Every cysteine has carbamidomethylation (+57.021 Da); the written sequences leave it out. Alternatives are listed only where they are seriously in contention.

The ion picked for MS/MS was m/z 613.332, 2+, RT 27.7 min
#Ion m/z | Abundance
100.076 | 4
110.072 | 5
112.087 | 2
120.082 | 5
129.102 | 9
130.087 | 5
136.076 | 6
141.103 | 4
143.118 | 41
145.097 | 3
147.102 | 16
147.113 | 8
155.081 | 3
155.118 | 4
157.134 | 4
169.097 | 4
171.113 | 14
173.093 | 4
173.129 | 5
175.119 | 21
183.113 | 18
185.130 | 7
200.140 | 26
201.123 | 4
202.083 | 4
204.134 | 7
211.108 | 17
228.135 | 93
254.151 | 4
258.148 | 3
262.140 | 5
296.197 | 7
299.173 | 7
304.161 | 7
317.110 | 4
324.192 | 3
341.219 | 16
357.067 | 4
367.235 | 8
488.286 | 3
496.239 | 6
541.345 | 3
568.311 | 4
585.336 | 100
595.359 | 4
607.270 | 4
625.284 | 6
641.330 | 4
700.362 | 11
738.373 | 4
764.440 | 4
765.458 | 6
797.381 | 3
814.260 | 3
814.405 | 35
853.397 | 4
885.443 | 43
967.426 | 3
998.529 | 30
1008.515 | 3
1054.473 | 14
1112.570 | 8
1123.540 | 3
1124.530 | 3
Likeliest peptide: INLANDPAIER (high)
Mods: none; Explained intensity: 63%; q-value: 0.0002; Termini: one end was not made by the enzyme
What each peak is: 175.119 is y1, 304.161 is y2, 488.286 is y4, 585.336 is y5, 700.362 is y6, 814.405 is y7, 885.443 is y8, 998.529 is y9, 1112.570 is y10, 228.135 is b2, 341.219 is b3, 641.330 is b6, 738.373 is b7, 568.311 is y5-NH3, 797.381 is y7-NH3, 211.108 is b2-NH3, 324.192 is b3-NH3, 200.140 is a2, 141.103 is int(PA-CO), 157.134 is int(LA-CO), 169.097 is int(PA), 185.130 is int(LA), 299.173 is int(NLA), 112.087 is R-NH3 immonium

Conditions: Proteins were digested with trypsin. Note that the data were acquired on Q Exactive HF with HCD fragmentation.